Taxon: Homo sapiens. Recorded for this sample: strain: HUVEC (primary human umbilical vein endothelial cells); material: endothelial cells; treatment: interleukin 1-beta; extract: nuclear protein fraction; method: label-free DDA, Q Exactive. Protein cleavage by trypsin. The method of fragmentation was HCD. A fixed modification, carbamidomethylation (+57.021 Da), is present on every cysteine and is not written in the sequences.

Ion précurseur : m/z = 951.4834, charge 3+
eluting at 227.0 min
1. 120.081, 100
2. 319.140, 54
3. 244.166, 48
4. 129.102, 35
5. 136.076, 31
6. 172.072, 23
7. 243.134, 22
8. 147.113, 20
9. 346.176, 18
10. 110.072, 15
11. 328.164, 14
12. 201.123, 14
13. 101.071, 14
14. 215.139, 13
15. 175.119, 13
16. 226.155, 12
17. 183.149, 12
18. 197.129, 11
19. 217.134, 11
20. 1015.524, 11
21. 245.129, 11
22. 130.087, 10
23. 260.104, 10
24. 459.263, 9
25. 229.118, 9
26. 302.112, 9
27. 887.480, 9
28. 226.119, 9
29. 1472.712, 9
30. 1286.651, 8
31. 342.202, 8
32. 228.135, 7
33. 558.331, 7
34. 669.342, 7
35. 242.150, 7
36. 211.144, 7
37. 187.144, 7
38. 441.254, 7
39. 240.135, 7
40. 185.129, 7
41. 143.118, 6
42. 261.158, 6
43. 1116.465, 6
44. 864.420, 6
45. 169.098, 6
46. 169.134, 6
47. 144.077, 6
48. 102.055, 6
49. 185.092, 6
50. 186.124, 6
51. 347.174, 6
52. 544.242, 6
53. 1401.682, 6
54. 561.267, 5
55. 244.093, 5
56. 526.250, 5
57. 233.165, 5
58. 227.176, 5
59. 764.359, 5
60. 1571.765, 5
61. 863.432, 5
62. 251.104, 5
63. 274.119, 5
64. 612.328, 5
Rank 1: NGFLEVYPFTLVADVNADRNMEIPK
How sure: strong, 90%
Formula: C129H198N32O39S
Cleavages seen: 10 of 24
Protein: Gamma-interferon-inducible protein 16 (IFI16, Q16666)
Protein's organism: Homo sapiens
Order not shown by the fragments: N1-G2, L4-E5, V6-Y7, P8-V12, V15-D18, R19-I23
Ion assignments: 102.055 Imm-E | 120.081 Imm-F | 129.102 y1-H2O | 130.087 y1-NH3 | 136.076 Imm-Y | 144.077 a2 | 147.113 y1 | 172.072 b2 | 183.149 int. IP-CO | 187.144 int. TL-CO | 197.129 int. TL-H2O | 201.123 int. EV-CO | 211.144 int. IP | 215.139 int. TL | 217.134 int. PF-CO | 226.155 y2-H2O | 229.118 int. EV | 233.165 int. FL-CO | 243.134 int. LE | 244.166 y2 | 245.129 int. PF | 261.158 int. FL | 302.112 b3-NH3 | 319.140 b3 | 328.164 int. PFT-H2O | 342.202 int. LEV | 346.176 int. PFT | 459.263 int. PFTL | 544.242 b5-NH3 | 558.331 int. PFTLV | 561.267 b5 | 887.480 y7 | 1015.524 y18++ | 1286.651 y11 | 1401.682 y12 | 1472.712 y13